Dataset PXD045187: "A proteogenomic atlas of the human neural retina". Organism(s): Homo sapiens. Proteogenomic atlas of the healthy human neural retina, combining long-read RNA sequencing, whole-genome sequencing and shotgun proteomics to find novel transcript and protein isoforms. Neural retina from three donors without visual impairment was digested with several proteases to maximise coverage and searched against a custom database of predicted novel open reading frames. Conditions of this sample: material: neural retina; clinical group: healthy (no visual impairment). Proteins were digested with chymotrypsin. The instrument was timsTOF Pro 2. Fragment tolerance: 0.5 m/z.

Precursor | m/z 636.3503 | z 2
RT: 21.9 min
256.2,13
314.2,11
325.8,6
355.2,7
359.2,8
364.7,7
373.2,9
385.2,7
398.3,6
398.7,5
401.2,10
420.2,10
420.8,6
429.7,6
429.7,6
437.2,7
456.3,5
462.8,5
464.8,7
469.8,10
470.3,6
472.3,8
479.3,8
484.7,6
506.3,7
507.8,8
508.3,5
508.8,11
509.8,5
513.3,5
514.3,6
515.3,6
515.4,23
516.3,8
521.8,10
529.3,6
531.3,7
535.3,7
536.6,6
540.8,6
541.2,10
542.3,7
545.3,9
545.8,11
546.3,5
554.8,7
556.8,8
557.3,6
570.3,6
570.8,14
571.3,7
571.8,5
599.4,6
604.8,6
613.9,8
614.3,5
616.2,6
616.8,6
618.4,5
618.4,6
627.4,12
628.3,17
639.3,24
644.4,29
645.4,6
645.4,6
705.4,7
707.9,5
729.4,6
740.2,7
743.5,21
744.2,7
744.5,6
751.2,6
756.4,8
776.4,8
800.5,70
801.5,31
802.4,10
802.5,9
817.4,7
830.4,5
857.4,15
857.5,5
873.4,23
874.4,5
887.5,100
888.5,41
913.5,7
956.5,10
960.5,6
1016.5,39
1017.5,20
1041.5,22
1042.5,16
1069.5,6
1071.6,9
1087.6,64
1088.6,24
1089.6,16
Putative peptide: AIAESGVERQVL (very strong)
Monoisotopic mass: 1270.6881 Da
Mass error: -1.6 ppm
Bonds covered: 10 of 11
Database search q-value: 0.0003
Precursor neutral mass: 1270.686 Da
Peptide ends: one end was not made by the enzyme
Order not fixed by the main ion series: A1-I2
Annotation:
y8	887.5
y7	800.5
y10	1087.6
y8 13C	888.5
y9	1016.5
y7 13C	801.5
y5	644.4
y10 13C	1088.6
y4	515.4
b10	1041.5
y6	743.5
y9 13C	1017.5
b7	628.3
b10 13C	1042.5
b11(2+)	570.8
b3	256.2
y9(2+)	508.8
b5	472.3
y4 13C	516.3
y3	359.2
b4	385.2
b9	913.5
b6	529.3
y5 13C	645.4
a8	729.4
y10-H2O	1069.5